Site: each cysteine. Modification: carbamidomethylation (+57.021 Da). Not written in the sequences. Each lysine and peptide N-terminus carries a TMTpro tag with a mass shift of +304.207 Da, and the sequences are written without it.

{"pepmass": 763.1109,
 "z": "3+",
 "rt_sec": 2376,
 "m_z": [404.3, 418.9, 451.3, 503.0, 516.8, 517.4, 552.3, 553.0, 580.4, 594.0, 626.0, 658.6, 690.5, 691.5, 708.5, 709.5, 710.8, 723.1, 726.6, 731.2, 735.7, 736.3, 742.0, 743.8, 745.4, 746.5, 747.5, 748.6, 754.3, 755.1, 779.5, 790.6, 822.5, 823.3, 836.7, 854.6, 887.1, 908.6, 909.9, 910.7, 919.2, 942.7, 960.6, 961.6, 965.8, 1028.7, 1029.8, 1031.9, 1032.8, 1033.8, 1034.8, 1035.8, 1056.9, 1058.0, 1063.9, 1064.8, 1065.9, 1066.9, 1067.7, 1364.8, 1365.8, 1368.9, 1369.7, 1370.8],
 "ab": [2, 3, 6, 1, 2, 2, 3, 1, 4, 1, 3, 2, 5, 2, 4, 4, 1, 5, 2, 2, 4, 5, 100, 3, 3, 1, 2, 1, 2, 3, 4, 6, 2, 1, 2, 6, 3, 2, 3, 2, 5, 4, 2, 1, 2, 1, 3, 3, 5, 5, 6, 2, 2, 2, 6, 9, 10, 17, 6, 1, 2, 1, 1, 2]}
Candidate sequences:
#1 VKPVAM(ox)EEAQEK | 0.99
Modified residues: oxidation on M6
Protein's organism: Homo sapiens
Order not fixed by the main ion series: P3-V4, A5-M6
Annotated peaks:
790.6,b9++
854.6,b10++
451.3,y1
919.2,b11++
1032.8,b4
580.4,y2
779.5,y4
708.5,y3
942.7,y11++
755.1,b8++
418.9,b2++
626.0,b6++
908.6,y5
404.3,b1
836.7,b2

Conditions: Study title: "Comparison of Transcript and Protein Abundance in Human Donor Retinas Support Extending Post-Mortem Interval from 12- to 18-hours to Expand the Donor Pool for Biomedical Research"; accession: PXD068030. Species of origin: Homo sapiens. Experimental condition: material: retina (macular punch inferior to fovea); mixed in multiplex: post-mortem interval 12 h and 18 h, 7 donors; fraction: high pH fraction 25% acetonitrile. Peptides were produced with trypsin as the protease. The fragmentation method was CID, and the measurements were made on Orbitrap Eclipse. The fragment scans are low resolution (about ±0.5 m/z).